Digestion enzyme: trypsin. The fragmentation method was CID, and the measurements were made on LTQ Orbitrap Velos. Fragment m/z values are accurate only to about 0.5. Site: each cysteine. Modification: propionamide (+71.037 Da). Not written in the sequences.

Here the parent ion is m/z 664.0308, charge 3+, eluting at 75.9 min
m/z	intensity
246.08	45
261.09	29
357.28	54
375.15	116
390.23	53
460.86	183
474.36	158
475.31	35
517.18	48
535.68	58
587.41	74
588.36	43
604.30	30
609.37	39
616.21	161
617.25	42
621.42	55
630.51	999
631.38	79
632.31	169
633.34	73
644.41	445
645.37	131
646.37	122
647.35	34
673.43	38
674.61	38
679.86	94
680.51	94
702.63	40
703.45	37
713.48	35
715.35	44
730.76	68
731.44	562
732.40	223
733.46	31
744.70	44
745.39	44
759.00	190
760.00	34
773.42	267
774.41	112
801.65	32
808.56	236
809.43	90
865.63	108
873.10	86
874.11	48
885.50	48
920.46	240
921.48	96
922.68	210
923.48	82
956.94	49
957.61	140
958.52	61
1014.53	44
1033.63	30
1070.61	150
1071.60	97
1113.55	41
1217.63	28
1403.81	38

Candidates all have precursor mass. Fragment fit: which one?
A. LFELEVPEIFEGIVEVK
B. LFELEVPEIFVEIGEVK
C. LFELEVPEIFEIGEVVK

A, peptide LFELEVPEIFEGIVEVK. Matched b and y ions per candidate: 22 for A, 19 for B and 19 for C.

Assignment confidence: near certain
Interpreted peaks: 246.08 is y2 | 261.09 is b2 | 357.28 is y3-H2O | 375.15 is y3 | 390.23 is b3 | 460.86 is y8++ | 474.36 is y4 | 587.41 is y5 | 604.30 is a5 | 609.37 is b10++ | 621.42 is y11-H2O++ | 630.51 is y11++ | 632.31 is b5 | 633.34 is b5 isotope | 644.41 is y6 | 645.37 is y6 isotope | 679.86 is y12++ | 713.48 is b6-H2O | 731.44 is b6 | 732.40 is b6 isotope | 744.70 is y13++ | 759.00 is b13++ | 773.42 is y7 | 774.41 is y7 isotope | 808.56 is b14++ | 865.63 is y15++ | 873.10 is b15++ | 920.46 is y8 | 921.48 is y8 isotope | 922.68 is b16++ | 957.61 is b8 | 958.52 is b8 isotope | 1033.63 is y9 | 1070.61 is b9 | 1071.60 is b9 isotope | 1217.63 is b10 | 1403.81 is b12